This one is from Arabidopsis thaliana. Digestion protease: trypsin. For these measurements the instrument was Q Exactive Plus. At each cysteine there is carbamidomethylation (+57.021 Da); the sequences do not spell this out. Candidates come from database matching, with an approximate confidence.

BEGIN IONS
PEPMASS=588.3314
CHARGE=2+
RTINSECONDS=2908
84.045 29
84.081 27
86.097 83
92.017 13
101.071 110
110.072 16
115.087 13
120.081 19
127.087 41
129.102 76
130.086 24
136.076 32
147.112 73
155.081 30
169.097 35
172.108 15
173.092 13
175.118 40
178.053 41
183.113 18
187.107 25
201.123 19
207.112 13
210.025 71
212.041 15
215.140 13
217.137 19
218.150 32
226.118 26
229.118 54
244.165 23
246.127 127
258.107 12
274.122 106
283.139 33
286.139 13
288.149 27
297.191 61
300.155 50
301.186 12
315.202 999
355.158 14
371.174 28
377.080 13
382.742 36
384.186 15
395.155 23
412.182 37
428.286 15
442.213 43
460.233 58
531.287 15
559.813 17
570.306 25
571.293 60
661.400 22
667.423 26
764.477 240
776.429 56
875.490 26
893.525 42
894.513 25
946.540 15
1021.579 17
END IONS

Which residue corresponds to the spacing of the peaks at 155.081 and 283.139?
It works out to 128.058, which fits glutamine (Q) (residue mass 128.059).

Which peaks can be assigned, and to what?
175.118 (y1 +R), 667.423 (y6), 764.477 (y7 +P), 382.742 (y7++), 893.525 (y8 +E), 1021.579 (y9 +Q), 559.813 (y10++ +P), 155.081 (b2 +GP), 283.139 (b3 +Q), 412.182 (b4 +E), 395.155 (b4-NH3), 127.087 (a2), 384.186 (a4), 84.045 (imm(E-H2O)), 84.081 (imm(K-NH3)), 86.097 (imm(L/I)), 101.071 (imm(Q))

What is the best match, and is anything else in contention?
GPQEPPKLGPR
Posterior probability: 99%
Looks chimeric with: IDAVDASTVKR, charge 2, m/z 587.83; its peaks: 229.118 (b2), 300.155 (b3), 661.400 (y6), 776.429 (y7), 875.490 (y8)